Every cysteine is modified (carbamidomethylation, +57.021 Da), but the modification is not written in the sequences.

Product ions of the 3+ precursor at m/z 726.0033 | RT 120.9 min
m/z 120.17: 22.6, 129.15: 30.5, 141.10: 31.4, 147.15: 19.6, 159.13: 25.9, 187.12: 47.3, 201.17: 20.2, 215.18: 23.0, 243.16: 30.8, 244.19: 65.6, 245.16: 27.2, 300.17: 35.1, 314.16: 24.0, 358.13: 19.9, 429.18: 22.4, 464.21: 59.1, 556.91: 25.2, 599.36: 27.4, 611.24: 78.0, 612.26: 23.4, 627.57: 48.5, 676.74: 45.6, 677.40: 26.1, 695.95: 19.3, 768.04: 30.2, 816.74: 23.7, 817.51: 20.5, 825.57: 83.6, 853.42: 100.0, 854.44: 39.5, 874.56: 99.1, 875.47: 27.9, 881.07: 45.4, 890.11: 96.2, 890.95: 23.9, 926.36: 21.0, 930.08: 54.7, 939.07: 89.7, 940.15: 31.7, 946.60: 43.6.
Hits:
- ADIEDELDKT(ph)IELFSTEK [probable]
Calculated monoisotopic mass: 2174.9872 Da; Matched intensity: 64%; Backbone bonds with an ion: 9 of 17
Ion assignments: {"y1": 147.15, "y4": 464.21, "y5": 611.24, "y7": 853.42, "y11²⁺": 695.95, "y13²⁺": 816.74, "y14²⁺": 874.56, "y15²⁺": 939.07, "b2": 187.12, "b3": 300.17, "b4": 429.18, "b4²⁺": 215.18, "y1-H2O": 129.15, "y13-H3PO4²⁺": 768.04, "y14-H3PO4²⁺": 825.57, "y15-H3PO4²⁺": 890.11, "y16-H3PO4²⁺": 946.60, "b10-H3PO4²⁺": 556.91, "a2": 159.13, "F immonium": 120.17, "y5+i": 612.26, "y7+i": 854.44}

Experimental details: The sample was digested using trypsin. Fragmentation was done with HCD. Fragment m/z values are accurate only to about 0.5.